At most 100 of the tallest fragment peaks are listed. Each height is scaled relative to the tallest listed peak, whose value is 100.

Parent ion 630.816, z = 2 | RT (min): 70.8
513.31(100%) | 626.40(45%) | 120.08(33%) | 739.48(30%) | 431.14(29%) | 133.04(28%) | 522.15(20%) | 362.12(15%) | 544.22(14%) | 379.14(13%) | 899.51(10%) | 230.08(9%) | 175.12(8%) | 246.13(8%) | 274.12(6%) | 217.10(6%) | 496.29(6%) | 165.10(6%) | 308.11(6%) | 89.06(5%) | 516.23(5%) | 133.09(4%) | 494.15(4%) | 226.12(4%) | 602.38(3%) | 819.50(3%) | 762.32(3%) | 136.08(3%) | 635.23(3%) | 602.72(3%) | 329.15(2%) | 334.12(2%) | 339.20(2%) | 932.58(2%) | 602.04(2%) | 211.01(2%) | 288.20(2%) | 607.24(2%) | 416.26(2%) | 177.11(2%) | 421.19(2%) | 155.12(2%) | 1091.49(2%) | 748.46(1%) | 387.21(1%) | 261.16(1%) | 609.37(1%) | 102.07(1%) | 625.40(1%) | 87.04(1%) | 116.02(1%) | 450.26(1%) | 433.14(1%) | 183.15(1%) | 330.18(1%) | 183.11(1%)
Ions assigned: {"175.12": "y1+", "288.20": "y2+", "416.26": "y3+", "513.31": "y4+", "626.40": "y5+", "739.48": "y6+", "899.51": "y7+", "450.26": "y7++", "362.12": "b3+", "522.15": "b4+", "635.23": "b5+", "496.29": "y4-NH3+", "609.37": "y5-NH3+", "116.02": "a1+", "334.12": "a3+", "494.15": "a4+", "607.24": "a5+", "226.12": "int(PQ)", "246.13": "int(C[Carbamidomethyl]I-CO)", "274.12": "int(C[Carbamidomethyl]I)", "308.11": "int(FC[Carbamidomethyl])", "339.20": "int(IPQ)", "379.14": "int(AFC[Carbamidomethyl])", "387.21": "int(C[Carbamidomethyl]II)", "421.19": "int(FC[Carbamidomethyl]I)", "120.08": "imm F", "133.04": "imm C(cam)"}
Proposed peptide: C[Pyro-carbamidomethyl]AFC[Carbamidomethyl]IIPQLR, 70%; something else, 30%
Neutral mass: 1259.617 Da

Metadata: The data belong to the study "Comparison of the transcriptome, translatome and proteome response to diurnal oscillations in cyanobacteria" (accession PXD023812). The specimen is from Synechocystis sp. PCC 6803 substr. GT-I. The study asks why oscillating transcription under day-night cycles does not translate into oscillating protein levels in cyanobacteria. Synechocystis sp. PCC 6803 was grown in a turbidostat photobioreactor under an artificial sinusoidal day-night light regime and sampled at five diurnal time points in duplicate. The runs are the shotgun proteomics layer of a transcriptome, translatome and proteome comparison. Conditions of this sample: strain: PCC 6803 substrain GT-I; material: cells; medium: BG-11; setting: turbidostat photobioreactor, artificial day-night light regime, 7% CO2. Enzyme: trypsin. The instrument in this experiment was Q Exactive HF; ions were fragmented by HCD.